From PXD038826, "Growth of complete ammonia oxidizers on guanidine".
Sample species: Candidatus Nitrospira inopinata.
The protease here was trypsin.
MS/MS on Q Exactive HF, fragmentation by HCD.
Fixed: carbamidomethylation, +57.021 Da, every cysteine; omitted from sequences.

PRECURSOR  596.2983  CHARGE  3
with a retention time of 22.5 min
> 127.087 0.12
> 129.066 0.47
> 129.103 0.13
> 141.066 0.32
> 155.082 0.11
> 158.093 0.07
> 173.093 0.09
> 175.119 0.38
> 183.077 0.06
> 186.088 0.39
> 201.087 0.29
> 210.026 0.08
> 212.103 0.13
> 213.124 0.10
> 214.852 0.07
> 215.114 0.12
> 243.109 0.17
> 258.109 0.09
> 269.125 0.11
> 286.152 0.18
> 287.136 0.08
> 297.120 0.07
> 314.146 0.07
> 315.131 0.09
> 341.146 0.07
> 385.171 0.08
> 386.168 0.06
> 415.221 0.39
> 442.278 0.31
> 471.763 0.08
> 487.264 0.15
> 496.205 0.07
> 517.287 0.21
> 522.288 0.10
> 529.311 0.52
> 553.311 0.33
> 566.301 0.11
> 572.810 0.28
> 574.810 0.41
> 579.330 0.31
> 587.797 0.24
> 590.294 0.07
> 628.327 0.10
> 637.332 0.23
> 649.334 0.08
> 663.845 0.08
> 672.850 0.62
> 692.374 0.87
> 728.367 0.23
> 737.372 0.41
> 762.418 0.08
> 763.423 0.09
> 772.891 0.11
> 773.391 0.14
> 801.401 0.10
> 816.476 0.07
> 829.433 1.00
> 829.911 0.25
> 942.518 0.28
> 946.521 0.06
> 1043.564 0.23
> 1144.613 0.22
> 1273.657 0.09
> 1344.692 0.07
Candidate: GAGGAEAETTLHYSPAVR [0.99]
Intensity explained: 71%; Cleavages seen: 14 of 17; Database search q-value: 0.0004; Source protein: Dihydrolipoamide acetyltransferase component of pyruvate dehydrogenase complex (NITINOP_0947, A0A0S4KWC8); Location: 108-125; Protein's organism: Candidatus Nitrospira; Neutral mass: 1785.873 Da
Assignments:
> 127.087 0.12 "none"
> 129.066 0.47 "b2+"
> 129.103 0.13 "none"
> 141.066 0.32 "none"
> 155.082 0.11 "none"
> 158.093 0.07 "a3+"
> 173.093 0.09 "internal-AE-CO"
> 175.119 0.38 "y1+"
> 183.077 0.06 "internal-AE-H2O"
> 186.088 0.39 "b3+"
> 201.087 0.29 "internal-AE"
> 210.026 0.08 "none"
> 212.103 0.13 "none"
> 213.124 0.10 "none"
> 214.852 0.07 "none"
> 215.114 0.12 "a4+"
> 243.109 0.17 "b4+"
> 258.109 0.09 "internal-GAE"
> 269.125 0.11 "none"
> 286.152 0.18 "a5+"
> 287.136 0.08 "none"
> 297.120 0.07 "none"
> 314.146 0.07 "b5+"
> 315.131 0.09 "internal-GGAE"
> 341.146 0.07 "none"
> 385.171 0.08 "none"
> 386.168 0.06 "none"
> 415.221 0.39 "y7++"
> 442.278 0.31 "y4+"
> 471.763 0.08 "y8++"
> 487.264 0.15 "none"
> 496.205 0.07 "none"
> 517.287 0.21 "none"
> 522.288 0.10 "y9++"
> 529.311 0.52 "y5+"
> 553.311 0.33 "none"
> 566.301 0.11 "none"
> 572.810 0.28 "y10++"
> 574.810 0.41 "none"
> 579.330 0.31 "none"
> 587.797 0.24 "none"
> 590.294 0.07 "precursor-H2O+++"
> 628.327 0.10 "y11-H2O++"
> 637.332 0.23 "y11++"
> 649.334 0.08 "none"
> 663.845 0.08 "y12-H2O++"
> 672.850 0.62 "y12++"
> 692.374 0.87 "y6+"
> 728.367 0.23 "y13-H2O++"
> 737.372 0.41 "y13++"
> 762.418 0.08 "none"
> 763.423 0.09 "none"
> 772.891 0.11 "y14++"
> 773.391 0.14 "y14++ isotope"
> 801.401 0.10 "y15++"
> 816.476 0.07 "none"
> 829.433 1.00 "y7+"
> 829.911 0.25 "y16++"
> 942.518 0.28 "y8+"
> 946.521 0.06 "none"
> 1043.564 0.23 "y9+"
> 1144.613 0.22 "y10+"
> 1273.657 0.09 "y11+"
> 1344.692 0.07 "y12+"